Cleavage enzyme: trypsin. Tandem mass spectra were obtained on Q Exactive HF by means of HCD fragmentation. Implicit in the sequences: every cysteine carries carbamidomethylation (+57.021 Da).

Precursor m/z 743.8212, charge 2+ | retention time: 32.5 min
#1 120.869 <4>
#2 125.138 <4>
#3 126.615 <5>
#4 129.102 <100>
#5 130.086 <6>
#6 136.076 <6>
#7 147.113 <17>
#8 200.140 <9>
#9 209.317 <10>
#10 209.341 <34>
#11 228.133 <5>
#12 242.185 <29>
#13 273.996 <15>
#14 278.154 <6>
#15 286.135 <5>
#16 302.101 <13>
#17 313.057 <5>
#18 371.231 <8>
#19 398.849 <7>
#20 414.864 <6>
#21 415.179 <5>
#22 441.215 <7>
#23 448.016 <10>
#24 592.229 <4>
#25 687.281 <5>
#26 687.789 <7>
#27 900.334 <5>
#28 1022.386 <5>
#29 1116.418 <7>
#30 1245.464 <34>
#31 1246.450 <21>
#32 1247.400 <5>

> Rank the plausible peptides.
LKEESDDNDYMK, 99%

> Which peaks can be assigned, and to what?
147.113 → y1
278.154 → y2
441.215 → y3
900.334 → y7
1116.418 → y9
1245.464 → y10
687.281 → y11²⁺
242.185 → b2
371.231 → b3
129.102 → y1-H2O
130.086 → y1-NH3
136.076 → imm. Y
687.789 → y11²⁺ M+1

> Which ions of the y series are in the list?
y1, y2, y3, y7, y9, y10 and y11.

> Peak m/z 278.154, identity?
Peak at m/z 278.154, assigned y2: the last 2 residues (MK), charge 1+.

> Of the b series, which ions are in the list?
b2 and b3.

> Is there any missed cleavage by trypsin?
1 missed: after K2.